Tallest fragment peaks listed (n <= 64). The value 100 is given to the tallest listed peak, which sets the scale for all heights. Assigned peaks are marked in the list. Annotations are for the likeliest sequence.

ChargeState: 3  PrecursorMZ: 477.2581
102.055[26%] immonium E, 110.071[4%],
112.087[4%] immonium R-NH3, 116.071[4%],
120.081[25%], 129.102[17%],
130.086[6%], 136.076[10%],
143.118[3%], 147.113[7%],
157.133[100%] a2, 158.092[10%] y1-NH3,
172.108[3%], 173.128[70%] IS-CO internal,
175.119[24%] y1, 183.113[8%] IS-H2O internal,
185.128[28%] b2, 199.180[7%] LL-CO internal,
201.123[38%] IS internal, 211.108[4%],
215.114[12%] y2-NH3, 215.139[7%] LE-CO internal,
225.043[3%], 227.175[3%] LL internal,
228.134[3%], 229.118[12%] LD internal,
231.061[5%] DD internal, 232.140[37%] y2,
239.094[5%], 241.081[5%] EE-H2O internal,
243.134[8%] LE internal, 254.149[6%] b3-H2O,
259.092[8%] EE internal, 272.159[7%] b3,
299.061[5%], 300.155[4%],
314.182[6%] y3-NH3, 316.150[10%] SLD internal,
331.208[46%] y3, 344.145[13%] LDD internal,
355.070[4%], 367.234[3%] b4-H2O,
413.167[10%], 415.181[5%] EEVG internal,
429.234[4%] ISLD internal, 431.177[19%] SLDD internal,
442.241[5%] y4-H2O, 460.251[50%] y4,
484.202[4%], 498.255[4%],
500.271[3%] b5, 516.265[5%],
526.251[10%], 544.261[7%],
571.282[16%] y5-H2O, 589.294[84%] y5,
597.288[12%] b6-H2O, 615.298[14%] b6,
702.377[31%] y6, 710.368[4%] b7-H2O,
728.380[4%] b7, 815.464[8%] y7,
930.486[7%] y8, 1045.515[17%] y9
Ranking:
1. AISLDDLLEEVGR	very strong
Modifications: none | Explained intensity: 84% | Backbone bonds with an ion: 11 of 12 | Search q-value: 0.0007 | Protein match: Arginine--tRNA ligase (argS, A3DGS4) | Species: Acetivibrio thermocellus

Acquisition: Conditions of this sample: organism: SEM1b microbial consortium (Ruminiclostridium thermocellum, Coprothermobacter proteolyticus, Methanothermobacter thermautotrophicus and others); material: cells from culture; medium: spruce cellulose medium; time: 23 h. Proteins were digested with trypsin. Which instrument and fragmentation? Q Exactive and HCD.